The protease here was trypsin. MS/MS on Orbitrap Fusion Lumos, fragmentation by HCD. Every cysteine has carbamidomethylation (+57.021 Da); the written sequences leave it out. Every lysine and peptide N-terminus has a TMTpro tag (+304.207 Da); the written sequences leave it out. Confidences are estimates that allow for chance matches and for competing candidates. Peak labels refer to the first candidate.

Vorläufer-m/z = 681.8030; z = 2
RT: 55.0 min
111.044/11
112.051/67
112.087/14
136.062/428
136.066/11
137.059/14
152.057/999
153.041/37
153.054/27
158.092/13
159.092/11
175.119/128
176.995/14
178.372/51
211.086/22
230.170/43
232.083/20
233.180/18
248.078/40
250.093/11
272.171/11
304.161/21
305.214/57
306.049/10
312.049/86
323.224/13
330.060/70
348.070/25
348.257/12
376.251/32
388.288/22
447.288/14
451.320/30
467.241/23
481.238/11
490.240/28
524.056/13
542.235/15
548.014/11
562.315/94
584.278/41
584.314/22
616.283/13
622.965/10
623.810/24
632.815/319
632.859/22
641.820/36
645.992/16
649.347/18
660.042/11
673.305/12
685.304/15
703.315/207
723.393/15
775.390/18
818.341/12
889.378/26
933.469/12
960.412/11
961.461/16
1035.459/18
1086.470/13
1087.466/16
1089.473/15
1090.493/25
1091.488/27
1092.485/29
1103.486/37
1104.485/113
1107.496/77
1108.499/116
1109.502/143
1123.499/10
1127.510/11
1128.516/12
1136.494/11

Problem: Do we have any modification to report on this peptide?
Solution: Yes, the peptide has phosphorylation on S6.

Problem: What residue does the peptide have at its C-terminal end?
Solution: Arginine, R.

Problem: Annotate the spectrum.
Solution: 175.119 [y1 +R], 304.161 [y2 +E], 490.240 [y3 +W], 376.251 [b1 +A], 447.288 [b2 +A], 562.315 [b3 +D], 649.347 [b4 +S], 158.092 [y1-NH3], 616.283 [y5-H3PO4], 703.315 [y6-H3PO4], 818.341 [y7-H3PO4], 889.378 [y8-H3PO4], 775.390 [b6-H3PO4], 961.461 [b7-H3PO4], 348.257 [a1], 632.815 [precursor-H3PO4 2+], 112.087 [R-NH3 immonium], 159.092 [W immonium], 305.214 [intact tag]

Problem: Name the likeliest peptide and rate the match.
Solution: AADSGS[+79.9663]WER
Estimated confidence: 95%
Other possibilities: -